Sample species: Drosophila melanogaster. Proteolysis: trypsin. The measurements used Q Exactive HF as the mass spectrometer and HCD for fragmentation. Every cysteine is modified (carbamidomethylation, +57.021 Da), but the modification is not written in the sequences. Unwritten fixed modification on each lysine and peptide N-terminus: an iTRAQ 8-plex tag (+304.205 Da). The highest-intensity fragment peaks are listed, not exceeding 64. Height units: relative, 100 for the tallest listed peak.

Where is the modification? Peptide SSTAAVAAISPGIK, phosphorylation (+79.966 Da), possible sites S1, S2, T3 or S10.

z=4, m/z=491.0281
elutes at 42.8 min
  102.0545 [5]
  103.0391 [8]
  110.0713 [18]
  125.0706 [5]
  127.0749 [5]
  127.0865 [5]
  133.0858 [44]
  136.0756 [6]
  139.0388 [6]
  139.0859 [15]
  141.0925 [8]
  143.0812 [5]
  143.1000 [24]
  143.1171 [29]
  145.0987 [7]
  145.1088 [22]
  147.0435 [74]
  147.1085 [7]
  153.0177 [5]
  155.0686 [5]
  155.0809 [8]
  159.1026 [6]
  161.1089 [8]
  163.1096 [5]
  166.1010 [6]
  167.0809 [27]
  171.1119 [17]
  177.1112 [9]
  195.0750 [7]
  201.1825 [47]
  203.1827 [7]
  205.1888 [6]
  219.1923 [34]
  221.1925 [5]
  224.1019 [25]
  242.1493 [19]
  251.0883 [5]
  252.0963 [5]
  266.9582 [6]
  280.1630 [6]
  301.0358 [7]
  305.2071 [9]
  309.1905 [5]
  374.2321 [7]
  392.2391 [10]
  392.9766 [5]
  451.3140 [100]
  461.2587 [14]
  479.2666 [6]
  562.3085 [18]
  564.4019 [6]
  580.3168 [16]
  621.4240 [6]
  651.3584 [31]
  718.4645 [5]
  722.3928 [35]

The position is S10, as in SSTAAVAAIS[Phospho]PGIK. When tested against b3 at 580.3168, b4 at 651.3584 and b5 at 722.3928, the placement at S10 holds and the placement at T3 does not. The modification must be on S10, not on S2, to fit b3 at 580.3168, b4 at 651.3584 and b5 at 722.3928. S10 accounts for b3 at 580.3168, b4 at 651.3584 and b5 at 722.3928, which S1 cannot do.

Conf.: confident
Assigned peaks: 242.1493 = int(AAV); 392.2391 = b1; 451.3140 = y1; 461.2587 = b2-H2O; 479.2666 = b2; 562.3085 = b3-H2O; 564.4019 = y2; 580.3168 = b3; 621.4240 = y3; 651.3584 = b4; 718.4645 = y4; 722.3928 = b5